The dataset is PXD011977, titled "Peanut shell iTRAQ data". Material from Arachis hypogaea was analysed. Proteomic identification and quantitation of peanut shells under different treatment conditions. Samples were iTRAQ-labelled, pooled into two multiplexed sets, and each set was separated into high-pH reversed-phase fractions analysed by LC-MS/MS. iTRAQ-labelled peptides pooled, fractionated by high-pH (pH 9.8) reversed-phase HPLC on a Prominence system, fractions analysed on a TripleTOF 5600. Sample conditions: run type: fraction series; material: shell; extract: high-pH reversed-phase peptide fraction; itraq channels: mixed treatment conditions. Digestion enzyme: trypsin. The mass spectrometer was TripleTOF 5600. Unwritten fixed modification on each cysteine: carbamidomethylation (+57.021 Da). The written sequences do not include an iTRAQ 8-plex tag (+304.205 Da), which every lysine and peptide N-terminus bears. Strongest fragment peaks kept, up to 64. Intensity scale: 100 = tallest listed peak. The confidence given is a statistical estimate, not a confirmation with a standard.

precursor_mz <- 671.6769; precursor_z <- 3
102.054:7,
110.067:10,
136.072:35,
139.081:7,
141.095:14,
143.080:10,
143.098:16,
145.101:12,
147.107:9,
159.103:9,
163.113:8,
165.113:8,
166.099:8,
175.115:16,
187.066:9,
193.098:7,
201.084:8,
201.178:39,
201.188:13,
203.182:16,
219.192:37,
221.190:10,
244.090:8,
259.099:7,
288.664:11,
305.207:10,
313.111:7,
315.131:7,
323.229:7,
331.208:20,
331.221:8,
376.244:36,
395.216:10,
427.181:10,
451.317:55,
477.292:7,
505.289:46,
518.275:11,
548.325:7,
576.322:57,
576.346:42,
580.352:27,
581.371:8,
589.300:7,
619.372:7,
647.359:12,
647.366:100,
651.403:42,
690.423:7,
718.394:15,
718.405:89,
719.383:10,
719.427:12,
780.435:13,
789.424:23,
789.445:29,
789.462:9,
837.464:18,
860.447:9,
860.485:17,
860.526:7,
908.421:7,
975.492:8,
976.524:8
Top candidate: AEAAAAADGSGGEAEK (99%)
Precursor error: -9.1 ppm
Cleavages seen: 13 of 15
Protein match: ADP,ATP carrier protein (Ahy_A09g046623, A0A444XC33)
Neutral mass: 2012.009 Da
Order not fixed by the main ion series: G9-G11
Matched peaks: {"451.317": "y1", "580.352": "y2", "651.403": "y3", "780.435": "y4", "837.464": "y5", "376.244": "b1", "505.289": "b2", "576.322": "b3", "647.366": "b4", "718.405": "b5", "789.445": "b6", "860.485": "b7", "975.492": "b8", "477.292": "a2", "548.325": "a3", "619.372": "a4", "143.080": "internal AA", "244.090": "internal ADG", "315.131": "internal AADG", "102.054": "E immonium"}